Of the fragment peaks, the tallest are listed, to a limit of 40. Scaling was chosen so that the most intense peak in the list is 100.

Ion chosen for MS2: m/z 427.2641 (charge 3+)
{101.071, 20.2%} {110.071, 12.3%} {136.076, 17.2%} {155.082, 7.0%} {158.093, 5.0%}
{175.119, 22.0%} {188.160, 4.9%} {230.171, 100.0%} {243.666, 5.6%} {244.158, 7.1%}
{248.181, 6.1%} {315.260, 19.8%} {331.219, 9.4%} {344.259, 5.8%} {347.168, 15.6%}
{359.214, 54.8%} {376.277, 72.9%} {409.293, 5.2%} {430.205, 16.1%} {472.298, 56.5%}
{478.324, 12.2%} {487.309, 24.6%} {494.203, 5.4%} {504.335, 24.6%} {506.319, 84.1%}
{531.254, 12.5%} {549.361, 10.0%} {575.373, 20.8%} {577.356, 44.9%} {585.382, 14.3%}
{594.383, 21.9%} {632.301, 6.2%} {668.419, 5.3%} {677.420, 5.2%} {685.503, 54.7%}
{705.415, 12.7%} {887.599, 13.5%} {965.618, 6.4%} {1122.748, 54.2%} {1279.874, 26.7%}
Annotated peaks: 376.277 (y1) | 504.335 (y2) | 575.373 (y3) | 506.319 (b2) | 577.356 (b3) | 705.415 (b4) | 487.309 (y2-NH3) | 244.158 (y2-NH3^2) | 315.260 (a1) | 478.324 (a2) | 549.361 (a3) | 677.420 (a4) | 101.071 (immonium Q) | 136.076 (immonium Y) | 230.171 (cleaved tag)
Interpretation: (+229.16)-LYAQAQK(+229.16)
Probability correct: 95%
Elemental formula: C53[13C]8H100N12[15N]2O15
Calculated mass: 1278.7702 Da
Precursor mass error: +0.2 ppm
Bonds covered: 5 of 6
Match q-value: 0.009
From protein: Tight junction protein ZO-3 (TJP3, O95049)
Order not shown by the fragments: L1-Y2

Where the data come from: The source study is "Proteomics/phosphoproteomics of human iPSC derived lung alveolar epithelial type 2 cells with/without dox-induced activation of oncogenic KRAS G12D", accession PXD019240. The biological material was derived from Homo sapiens. Conditions of this sample: strain: iPSC line with NKX2-1 GFP and SFTPC tdTomato reporters; material: iPSC-derived alveolar epithelial type 2 cells; genotype: doxycycline-inducible KRAS G12D in AAVS1; extract: whole proteome; tmt mix: doxycycline vs vehicle. The protease here was trypsin. MS instrument: Q Exactive HF-X. The peak lists were processed by MaxQuant, which moves fragments of known charge to their 1+ m/z.